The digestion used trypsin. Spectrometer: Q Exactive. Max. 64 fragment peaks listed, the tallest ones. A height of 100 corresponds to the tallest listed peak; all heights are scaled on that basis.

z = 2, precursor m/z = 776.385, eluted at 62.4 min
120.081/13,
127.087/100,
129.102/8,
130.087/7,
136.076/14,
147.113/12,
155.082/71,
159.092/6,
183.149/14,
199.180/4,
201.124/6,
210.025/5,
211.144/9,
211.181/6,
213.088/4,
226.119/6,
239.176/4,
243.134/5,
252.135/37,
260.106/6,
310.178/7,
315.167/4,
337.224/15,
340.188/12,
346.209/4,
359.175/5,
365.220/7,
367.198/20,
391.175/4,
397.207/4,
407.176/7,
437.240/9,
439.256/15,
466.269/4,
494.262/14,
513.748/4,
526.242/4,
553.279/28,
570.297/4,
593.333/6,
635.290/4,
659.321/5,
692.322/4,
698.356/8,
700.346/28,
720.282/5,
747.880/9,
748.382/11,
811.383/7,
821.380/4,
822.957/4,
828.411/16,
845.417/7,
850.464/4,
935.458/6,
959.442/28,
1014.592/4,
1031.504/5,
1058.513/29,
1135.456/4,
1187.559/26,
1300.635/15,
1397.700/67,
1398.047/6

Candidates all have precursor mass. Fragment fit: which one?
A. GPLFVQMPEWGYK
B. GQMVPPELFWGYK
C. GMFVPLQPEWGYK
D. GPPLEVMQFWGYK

D

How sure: 0.99
Fragment annotation: 120.081 F immonium, 127.087 a_2, 129.102 y_1-18, 130.087 y_1-17, 136.076 Y immonium, 147.113 y_1, 155.082 b_2, 159.092 W immonium, 183.149 int(PL-28), 211.144 int(PL), 243.134 int(LE), 252.135 b_3, 260.106 int(MQ), 310.178 y_2, 337.224 a_4, 340.188 int(PLE), 359.175 int(VMQ), 365.220 b_4, 367.198 y_3, 391.175 int(FWG), 407.176 int(MQF), 437.240 int(PPLE), 439.256 int(PLEV), 466.269 a_5, 494.262 b_5, 553.279 y_4, 570.297 int(PLEVM), 593.333 b_6, 698.356 int(PLEVMQ), 700.346 y_5, 747.880 y_12^2, 748.382 y_12^2 13C, 811.383 y_6-17, 828.411 y_6, 959.442 y_7, 1058.513 y_8, 1187.559 y_9, 1300.635 y_10, 1397.700 y_11